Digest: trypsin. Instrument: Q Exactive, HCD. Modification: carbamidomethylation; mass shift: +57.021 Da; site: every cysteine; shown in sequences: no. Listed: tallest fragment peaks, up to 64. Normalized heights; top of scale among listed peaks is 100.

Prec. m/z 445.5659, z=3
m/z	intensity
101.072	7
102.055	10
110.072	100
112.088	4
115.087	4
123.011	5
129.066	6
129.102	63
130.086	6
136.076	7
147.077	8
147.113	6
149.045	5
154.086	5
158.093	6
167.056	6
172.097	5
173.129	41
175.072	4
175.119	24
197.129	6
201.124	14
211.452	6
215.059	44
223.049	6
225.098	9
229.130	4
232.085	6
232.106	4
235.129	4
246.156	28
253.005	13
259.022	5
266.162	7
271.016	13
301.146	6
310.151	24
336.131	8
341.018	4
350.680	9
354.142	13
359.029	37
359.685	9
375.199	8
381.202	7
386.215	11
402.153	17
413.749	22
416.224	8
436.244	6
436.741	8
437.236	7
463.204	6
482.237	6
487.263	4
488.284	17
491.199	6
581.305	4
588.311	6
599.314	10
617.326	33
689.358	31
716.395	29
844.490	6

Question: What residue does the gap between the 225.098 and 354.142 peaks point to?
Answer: Measured gap 129.044 versus residue mass 129.043: a match to glutamate (E).

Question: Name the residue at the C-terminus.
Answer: It is arginine (R).

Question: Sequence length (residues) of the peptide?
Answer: Its length is 11 residues.

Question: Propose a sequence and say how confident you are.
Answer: HSEHKVEIEAR
Match probability: 0.99

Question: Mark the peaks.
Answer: 102.055 (E immonium) | 110.072 (H immonium) | 112.088 (R-NH3 immonium) | 158.093 (y1-NH3) | 175.119 (y1) | 225.098 (b2) | 229.130 (y2-NH3) | 246.156 (y2) | 266.162 (internal HK) | 301.146 (b5-H2O²⁺) | 310.151 (b5²⁺) | 336.131 (b3-H2O) | 350.680 (b6-H2O²⁺) | 354.142 (b3) | 359.685 (b6²⁺) | 375.199 (y3) | 463.204 (a4) | 482.237 (internal SEHK) | 488.284 (y4) | 491.199 (b4) | 599.314 (y10²⁺) | 617.326 (y5) | 716.395 (y6) | 844.490 (y7)

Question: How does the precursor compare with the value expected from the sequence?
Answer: The calculated m/z comes out at 445.5652, for an error of +1.5 ppm.

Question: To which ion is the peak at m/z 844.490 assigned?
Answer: m/z 844.490 represents y7, namely the last 7 residues (KVEIEAR), charge 1+.

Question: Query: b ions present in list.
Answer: b2, b3, b4, b5 and b6.

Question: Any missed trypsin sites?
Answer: Cleavage was missed after K5, for a total of 1.